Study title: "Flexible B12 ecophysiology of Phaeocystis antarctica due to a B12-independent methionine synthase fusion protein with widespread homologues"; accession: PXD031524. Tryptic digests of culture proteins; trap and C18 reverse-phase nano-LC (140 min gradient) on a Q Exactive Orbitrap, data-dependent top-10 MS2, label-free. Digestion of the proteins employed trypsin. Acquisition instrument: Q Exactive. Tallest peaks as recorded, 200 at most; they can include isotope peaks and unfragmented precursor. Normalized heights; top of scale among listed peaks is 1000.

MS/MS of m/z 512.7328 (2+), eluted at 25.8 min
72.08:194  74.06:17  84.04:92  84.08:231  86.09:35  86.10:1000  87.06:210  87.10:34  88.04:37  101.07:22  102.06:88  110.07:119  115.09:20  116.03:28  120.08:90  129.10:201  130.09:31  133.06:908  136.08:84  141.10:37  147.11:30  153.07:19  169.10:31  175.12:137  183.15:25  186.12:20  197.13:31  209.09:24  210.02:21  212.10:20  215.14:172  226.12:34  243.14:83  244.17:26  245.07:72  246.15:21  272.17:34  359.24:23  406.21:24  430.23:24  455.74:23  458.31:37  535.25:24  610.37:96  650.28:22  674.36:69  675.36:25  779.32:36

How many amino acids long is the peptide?
8 residues long.

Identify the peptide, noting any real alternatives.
{"NKYEDEIN": 0.98}

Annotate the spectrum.
86.10,L/I immonium
133.06,y1
84.08,K-NH3 immonium
87.06,a1
84.04,E-H2O immonium
102.06,E immonium
136.08,Y immonium
243.14,b2
245.07,int. ED
88.04,D immonium
779.32,b6
87.10,L/I immonium iso1
226.12,b2-NH3
116.03,y1-NH3
535.25,b4
406.21,b3
650.28,b5
246.15,y2

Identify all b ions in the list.
b2, b3, b4, b5 and b6.

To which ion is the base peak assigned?
At m/z 86.10 the ion is L/I immonium, which denotes the immonium ion of leucine or isoleucine.

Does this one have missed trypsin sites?
The chain stayed uncut after K2, which makes 1.

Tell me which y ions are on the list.
y1 and y2.